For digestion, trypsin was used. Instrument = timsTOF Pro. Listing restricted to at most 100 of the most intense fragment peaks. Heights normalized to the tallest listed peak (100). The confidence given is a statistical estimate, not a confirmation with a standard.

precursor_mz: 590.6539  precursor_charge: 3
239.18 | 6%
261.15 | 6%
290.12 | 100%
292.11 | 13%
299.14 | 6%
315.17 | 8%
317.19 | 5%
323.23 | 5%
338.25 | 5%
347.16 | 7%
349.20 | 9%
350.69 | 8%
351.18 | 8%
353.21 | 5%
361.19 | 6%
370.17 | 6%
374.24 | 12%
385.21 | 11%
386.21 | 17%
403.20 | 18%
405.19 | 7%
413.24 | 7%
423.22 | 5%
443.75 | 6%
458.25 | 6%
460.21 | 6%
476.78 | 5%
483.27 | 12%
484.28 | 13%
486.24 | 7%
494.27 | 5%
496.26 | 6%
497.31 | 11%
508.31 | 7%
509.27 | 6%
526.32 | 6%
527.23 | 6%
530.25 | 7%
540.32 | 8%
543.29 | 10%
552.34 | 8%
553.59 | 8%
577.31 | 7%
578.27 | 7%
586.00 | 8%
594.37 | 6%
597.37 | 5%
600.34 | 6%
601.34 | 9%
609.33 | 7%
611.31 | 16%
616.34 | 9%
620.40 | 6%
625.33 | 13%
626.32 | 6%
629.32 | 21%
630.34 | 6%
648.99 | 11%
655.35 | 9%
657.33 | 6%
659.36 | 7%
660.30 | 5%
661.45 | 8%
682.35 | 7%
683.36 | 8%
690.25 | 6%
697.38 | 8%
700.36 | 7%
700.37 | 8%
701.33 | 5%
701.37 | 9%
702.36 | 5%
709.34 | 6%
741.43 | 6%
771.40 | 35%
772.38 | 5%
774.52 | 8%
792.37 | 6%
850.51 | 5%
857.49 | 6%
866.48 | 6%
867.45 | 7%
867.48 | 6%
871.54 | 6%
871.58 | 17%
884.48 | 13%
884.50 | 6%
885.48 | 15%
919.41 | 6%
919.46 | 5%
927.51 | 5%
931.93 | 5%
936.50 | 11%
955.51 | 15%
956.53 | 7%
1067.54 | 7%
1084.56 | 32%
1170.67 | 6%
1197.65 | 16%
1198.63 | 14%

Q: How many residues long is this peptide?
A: Number of residues: 18.

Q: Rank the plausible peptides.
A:
  LGSGSVQAALAELVALPC[Propionamide] (prob. 0.99)

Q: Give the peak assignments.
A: y2 (290.12); b4 (315.17); y3 (403.20); internal AELV (413.24); b7-H2O (611.31); b7 (629.32); b8-H2O (682.35); b8 (700.36); b9 (771.40); b10-H2O (866.48); b10-NH3 (867.45); b10 (884.48); b11 (955.51); b12-NH3 (1067.54); b12 (1084.56); b13 (1197.65)

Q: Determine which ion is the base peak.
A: m/z 290.12 is identified as y2, representing the last 2 residues (PC), charge 1+.